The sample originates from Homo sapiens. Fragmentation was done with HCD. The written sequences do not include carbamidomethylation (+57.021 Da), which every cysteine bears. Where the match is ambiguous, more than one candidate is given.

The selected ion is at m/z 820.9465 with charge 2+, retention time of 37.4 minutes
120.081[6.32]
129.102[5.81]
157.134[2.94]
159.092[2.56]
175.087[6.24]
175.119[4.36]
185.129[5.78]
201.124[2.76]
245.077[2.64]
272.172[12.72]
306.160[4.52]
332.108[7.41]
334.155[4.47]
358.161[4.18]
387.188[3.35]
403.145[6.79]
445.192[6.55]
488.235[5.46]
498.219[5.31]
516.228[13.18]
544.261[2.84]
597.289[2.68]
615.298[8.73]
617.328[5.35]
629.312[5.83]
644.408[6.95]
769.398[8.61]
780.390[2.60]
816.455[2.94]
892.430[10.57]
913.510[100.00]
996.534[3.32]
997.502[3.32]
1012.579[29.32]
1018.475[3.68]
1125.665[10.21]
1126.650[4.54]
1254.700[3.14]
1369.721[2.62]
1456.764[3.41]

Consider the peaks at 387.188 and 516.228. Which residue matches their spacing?
The observed gap, 129.040, agrees with the residue mass of glutamate (E), 129.043.

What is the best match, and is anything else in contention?
  IASDEIVPGDIVSIGR (prob. 0.99)

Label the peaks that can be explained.
| m/z | ion |
|---|---|
| 157.134 | a2 |
| 175.119 | y1 |
| 185.129 | b2 |
| 201.124 | internal-SI |
| 245.077 | internal-DE |
| 332.108 | internal-SDE |
| 358.161 | internal-DEI |
| 387.188 | b4 |
| 403.145 | internal-ASDE |
| 445.192 | internal-SDEI |
| 488.235 | a5 |
| 498.219 | b5-H2O |
| 516.228 | b5 |
| 629.312 | b6 |
| 644.408 | y6 |
| 816.455 | y8 |
| 913.510 | y9 |
| 1012.579 | y10 |
| 1125.665 | y11 |
| 1254.700 | y12 |
| 1369.721 | y13 |
| 1456.764 | y14 |

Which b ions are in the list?
b2, b4, b5 and b6.